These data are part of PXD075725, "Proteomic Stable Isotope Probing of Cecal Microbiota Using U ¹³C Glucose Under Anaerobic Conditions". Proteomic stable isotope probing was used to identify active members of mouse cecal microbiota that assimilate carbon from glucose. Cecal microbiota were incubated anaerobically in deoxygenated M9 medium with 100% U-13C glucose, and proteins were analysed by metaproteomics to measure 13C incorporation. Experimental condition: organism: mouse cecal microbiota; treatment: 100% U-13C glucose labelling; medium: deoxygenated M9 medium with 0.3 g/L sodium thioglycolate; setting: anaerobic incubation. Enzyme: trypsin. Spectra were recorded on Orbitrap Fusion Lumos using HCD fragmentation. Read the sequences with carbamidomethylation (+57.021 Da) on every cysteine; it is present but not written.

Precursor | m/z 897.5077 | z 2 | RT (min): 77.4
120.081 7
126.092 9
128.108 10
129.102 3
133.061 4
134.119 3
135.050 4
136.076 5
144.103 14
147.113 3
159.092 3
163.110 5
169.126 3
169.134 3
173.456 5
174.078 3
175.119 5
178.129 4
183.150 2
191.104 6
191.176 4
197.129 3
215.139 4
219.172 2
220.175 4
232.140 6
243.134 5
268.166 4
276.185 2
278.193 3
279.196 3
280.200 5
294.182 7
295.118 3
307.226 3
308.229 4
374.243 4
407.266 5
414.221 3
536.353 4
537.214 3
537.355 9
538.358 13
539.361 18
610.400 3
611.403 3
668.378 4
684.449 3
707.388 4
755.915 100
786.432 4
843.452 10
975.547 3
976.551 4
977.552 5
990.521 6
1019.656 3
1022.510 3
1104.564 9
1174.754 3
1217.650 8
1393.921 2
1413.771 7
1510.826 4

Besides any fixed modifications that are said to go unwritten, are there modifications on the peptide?
No, none.

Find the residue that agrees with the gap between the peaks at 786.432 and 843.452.
The residue mass of glycine (G) is 57.021, which matches the gap of 57.020.

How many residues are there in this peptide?
Number of residues: 17.

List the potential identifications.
{"LGIPPVLNFGPCLAIGR": "secure, 99%"}

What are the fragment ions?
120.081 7 imm(F)
126.092 9 unassigned
128.108 10 unassigned
129.102 3 unassigned
133.061 4 unassigned
134.119 3 unassigned
135.050 4 unassigned
136.076 5 unassigned
144.103 14 unassigned
147.113 3 unassigned
159.092 3 unassigned
163.110 5 unassigned
169.126 3 unassigned
169.134 3 PV-CO internal
173.456 5 unassigned
174.078 3 unassigned
175.119 5 y1
178.129 4 unassigned
183.150 2 unassigned
191.104 6 unassigned
191.176 4 unassigned
197.129 3 PV internal
215.139 4 unassigned
219.172 2 unassigned
220.175 4 unassigned
232.140 6 y2
243.134 5 unassigned
268.166 4 GIP internal
276.185 2 unassigned
278.193 3 unassigned
279.196 3 unassigned
280.200 5 unassigned
294.182 7 PPV internal
295.118 3 unassigned
307.226 3 unassigned
308.229 4 unassigned
374.243 4 unassigned
407.266 5 IPPV internal
414.221 3 unassigned
536.353 4 unassigned
537.214 3 unassigned
537.355 9 unassigned
538.358 13 unassigned
539.361 18 unassigned
610.400 3 unassigned
611.403 3 unassigned
668.378 4 PPVLNF internal
684.449 3 unassigned
707.388 4 y13^2
755.915 100 y14^2
786.432 4 y7
843.452 10 y8
975.547 3 unassigned
976.551 4 unassigned
977.552 5 unassigned
990.521 6 y9
1019.656 3 unassigned
1022.510 3 unassigned
1104.564 9 y10
1174.754 3 unassigned
1217.650 8 y11
1393.921 2 unassigned
1413.771 7 y13
1510.826 4 y14

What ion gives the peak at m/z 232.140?
Identity of m/z 232.140: y2 - the last 2 residues (GR), charge 1+.

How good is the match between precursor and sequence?
-0.8 ppm, based on a calculated m/z of 897.5084.